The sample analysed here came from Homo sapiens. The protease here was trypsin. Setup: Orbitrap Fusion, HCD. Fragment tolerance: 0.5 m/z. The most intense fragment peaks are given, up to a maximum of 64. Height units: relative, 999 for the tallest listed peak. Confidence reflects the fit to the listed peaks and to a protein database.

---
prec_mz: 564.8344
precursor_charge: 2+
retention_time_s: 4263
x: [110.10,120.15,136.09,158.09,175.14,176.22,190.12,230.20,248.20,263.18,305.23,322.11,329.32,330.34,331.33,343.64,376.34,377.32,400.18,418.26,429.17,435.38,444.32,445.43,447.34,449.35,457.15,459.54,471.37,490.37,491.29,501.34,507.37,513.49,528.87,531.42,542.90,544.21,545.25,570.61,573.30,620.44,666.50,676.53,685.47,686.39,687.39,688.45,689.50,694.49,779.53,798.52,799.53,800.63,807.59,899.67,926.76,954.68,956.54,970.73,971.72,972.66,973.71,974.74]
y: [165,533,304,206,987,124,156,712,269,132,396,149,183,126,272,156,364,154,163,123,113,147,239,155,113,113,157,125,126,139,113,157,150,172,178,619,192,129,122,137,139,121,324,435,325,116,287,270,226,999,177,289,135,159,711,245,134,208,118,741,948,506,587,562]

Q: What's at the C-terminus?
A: R, arginine.

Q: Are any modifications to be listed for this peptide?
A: Yes. Modification(s): a TMT 6/10/11-plex tag on the N-terminus.

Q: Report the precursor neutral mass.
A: It comes to 1127.654 Da, via (m/z − 1.00728) × 2.

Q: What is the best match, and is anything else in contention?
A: [TMT6plex]-TLSYLFR [98%]

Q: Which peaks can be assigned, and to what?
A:
175.14 → y1
435.38 → y3
685.47 → y5
798.52 → y6
331.33 → b1
444.32 → b2
531.42 → b3
694.49 → b4
807.59 → b5
954.68 → b6
305.23 → y2-NH3
513.49 → b3-H2O
779.53 → a5
120.15 → Imm-F
136.09 → Imm-Y
686.39 → y5 13C
799.53 → y6 13C

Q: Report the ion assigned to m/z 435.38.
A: Peak at m/z 435.38, assigned y3: the last 3 residues (LFR), charge 1+.

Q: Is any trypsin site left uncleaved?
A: Missed sites: 0.

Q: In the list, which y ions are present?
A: y1, y3, y5 and y6.